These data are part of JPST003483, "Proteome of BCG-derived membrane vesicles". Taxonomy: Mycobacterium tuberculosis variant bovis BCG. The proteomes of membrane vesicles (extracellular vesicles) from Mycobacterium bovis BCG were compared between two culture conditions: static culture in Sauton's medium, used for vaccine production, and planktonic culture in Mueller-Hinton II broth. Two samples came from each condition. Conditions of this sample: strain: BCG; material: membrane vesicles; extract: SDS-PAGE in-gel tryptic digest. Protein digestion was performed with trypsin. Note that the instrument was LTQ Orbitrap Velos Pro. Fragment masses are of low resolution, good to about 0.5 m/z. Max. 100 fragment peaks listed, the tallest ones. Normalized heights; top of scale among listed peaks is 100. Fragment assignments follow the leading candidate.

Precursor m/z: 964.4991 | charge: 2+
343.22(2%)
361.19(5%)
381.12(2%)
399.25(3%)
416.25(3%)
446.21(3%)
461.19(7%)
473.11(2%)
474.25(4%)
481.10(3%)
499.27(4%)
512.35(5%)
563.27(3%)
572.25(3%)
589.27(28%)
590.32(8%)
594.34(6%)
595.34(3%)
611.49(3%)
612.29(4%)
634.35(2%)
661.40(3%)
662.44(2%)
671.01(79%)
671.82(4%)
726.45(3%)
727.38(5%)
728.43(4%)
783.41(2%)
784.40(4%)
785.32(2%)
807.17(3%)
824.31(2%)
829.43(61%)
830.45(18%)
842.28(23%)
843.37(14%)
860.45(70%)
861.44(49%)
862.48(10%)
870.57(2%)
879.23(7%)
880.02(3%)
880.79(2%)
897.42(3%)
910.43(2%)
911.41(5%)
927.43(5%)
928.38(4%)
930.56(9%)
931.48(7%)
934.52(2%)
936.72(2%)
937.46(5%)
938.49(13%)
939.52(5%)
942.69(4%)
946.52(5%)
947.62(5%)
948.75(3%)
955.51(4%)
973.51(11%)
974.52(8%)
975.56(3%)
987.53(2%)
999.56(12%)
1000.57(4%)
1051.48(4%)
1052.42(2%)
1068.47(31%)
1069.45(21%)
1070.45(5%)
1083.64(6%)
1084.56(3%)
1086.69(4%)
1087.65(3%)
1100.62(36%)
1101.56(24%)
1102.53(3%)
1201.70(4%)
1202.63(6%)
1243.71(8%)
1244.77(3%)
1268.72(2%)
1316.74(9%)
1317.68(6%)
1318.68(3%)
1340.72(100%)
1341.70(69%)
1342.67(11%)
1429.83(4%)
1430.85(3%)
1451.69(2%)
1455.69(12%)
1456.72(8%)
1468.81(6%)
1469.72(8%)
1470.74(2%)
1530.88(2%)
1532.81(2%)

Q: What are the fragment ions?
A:
y4	416.25
y5	563.27
y6	634.35
y8	860.45
y9	973.51
y10	1086.69
y11	1201.70
y12	1316.74
y13	1429.83
y14	1530.88
b4	499.27
b5	612.29
b6	727.38
b7	842.28
b9	1068.47
y4-NH3	399.25
b3-NH3	381.12
b4-H2O	481.10
b5-H2O	594.34
b7-H2O	824.31
b8-H2O	937.46
b8-NH3	938.49
b9-NH3	1051.48
a8	927.43
y8 M+1	861.44
b8-NH3 M+1	939.52
y9 M+1	974.52
b9-NH3 M+1	1052.42
b9 M+1	1069.45
y10 M+1	1087.65
y12 M+1	1317.68
y13 M+1	1430.85

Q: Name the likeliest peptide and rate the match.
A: (+57.02)-NPETLDDLLPEAFAVAR, probability 85%